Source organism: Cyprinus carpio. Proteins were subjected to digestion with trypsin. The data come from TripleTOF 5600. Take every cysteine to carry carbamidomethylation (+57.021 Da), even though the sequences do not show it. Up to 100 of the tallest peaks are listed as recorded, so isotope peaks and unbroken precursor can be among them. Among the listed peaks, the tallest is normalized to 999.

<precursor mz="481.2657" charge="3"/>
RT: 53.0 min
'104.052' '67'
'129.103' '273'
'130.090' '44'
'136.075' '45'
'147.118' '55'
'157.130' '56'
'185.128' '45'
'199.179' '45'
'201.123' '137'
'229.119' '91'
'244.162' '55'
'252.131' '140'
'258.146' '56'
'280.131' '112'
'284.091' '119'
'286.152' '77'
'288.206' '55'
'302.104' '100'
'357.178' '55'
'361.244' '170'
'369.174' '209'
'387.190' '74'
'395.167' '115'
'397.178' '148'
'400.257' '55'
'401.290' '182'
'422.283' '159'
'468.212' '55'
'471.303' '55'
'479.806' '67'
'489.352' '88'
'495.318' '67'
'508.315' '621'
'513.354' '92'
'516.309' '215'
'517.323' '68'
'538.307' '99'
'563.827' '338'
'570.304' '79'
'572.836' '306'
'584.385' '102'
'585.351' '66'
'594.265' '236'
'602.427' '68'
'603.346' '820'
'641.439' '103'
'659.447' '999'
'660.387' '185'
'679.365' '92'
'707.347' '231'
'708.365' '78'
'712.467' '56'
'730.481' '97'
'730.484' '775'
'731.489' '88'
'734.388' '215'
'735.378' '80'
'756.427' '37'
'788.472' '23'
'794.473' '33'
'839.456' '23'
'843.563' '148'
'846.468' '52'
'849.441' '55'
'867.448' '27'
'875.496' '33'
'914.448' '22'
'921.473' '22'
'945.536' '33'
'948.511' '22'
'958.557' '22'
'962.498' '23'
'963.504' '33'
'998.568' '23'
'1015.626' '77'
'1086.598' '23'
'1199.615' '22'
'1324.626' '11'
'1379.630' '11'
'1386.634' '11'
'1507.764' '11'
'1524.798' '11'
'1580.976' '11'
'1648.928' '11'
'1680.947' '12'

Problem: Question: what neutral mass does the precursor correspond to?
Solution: 1440.775 Da = 3 × (m/z − 1.00728).

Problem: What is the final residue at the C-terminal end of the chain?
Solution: K, lysine.

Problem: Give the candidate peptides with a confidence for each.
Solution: [Gln->pyro-Glu]-QSVEGDIAGLKTLK
Assignment confidence: 0.99

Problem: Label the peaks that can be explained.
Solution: y1-H2O+ (129.103) | b3-H2O+ (280.131) | internal-GDIA (357.178) | y3+ (361.244) | internal-GLKT (400.257) | y8++ (422.283) | y10++ (508.315) | y11-H2O++ (563.827) | y11++ (572.836) | y5+ (602.427) | y6-H2O+ (641.439) | y6+ (659.447) | y7-H2O+ (712.467) | y7+ (730.481) | y7+ 13C (731.489) | y8+ (843.563) | y10-NH3+ (998.568) | y10+ (1015.626)